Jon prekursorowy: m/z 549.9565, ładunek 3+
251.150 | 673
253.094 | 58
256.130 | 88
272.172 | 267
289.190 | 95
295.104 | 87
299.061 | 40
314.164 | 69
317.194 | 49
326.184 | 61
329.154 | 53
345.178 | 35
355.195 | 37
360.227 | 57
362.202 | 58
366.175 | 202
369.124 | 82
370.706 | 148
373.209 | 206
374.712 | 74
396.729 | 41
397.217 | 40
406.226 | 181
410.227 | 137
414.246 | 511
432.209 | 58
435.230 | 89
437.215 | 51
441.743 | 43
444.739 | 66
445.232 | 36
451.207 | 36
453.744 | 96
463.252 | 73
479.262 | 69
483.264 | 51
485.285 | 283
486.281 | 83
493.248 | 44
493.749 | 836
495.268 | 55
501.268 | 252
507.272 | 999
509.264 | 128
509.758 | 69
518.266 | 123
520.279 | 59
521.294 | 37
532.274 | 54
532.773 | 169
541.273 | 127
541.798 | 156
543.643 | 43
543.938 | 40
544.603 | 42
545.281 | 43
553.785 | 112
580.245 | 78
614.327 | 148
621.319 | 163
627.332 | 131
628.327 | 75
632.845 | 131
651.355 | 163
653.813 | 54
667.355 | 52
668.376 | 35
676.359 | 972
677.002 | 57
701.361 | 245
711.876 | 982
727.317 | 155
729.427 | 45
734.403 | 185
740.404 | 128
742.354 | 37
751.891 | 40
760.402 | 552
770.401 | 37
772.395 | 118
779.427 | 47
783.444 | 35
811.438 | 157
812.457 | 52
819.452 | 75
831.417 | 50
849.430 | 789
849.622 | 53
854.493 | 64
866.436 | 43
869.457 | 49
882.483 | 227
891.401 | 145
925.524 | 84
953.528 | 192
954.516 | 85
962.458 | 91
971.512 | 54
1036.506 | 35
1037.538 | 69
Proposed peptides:
- GAPASARPAPASEAPAAR, probability 99%
Modifications: none | Chemical formula: C69H114N24O23 | Theoretical neutral mass: 1646.8489 Da | Precursor error: -0.7 ppm | Share of listed intensity explained: 40% | Protein match: General secretion pathway protein E, N-terminal domain protein (MXAN_4667, Q1D3E0) | Protein's organism: Myxococcus xanthus | Neutral mass: 1646.848 Da | Stretches of unproven order: G1-A2, A6-R7, P8-A9, A16-R18
Interpreted peaks: 256.130 [int(PAS)], 317.194 [y3], 366.175 [b5-H2O], 397.217 [y4-NH3], 414.246 [y4], 435.230 [y9 2+], 437.215 [b6-H2O], 485.285 [y5], 507.272 [y16 3+], 509.264 [b12-NH3 2+], 614.327 [y6], 632.845 [y13 2+], 667.355 [y14-H2O 2+], 676.359 [y14 2+], 701.361 [y7], 711.876 [y15 2+], 751.891 [y16-NH3 2+], 760.402 [y16 2+], 772.395 [y8], 779.427 [b9], 869.457 [y9], 1037.538 [y11]

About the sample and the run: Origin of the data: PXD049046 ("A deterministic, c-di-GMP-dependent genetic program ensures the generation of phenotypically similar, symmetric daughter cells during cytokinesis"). Derived from Myxococcus xanthus. Conditions of this sample: material: cells; treatment: biotin 100 µM and cephalexin 35 µg/ml; time: 4 h; medium: 1% CTT liquid medium; extract: streptavidin enrichment of biotinylated proteins, on-bead tryptic digest. The proteins were cleaved with trypsin. Spectra were acquired by HCD fragmentation; the instrument was Orbitrap Exploris 480.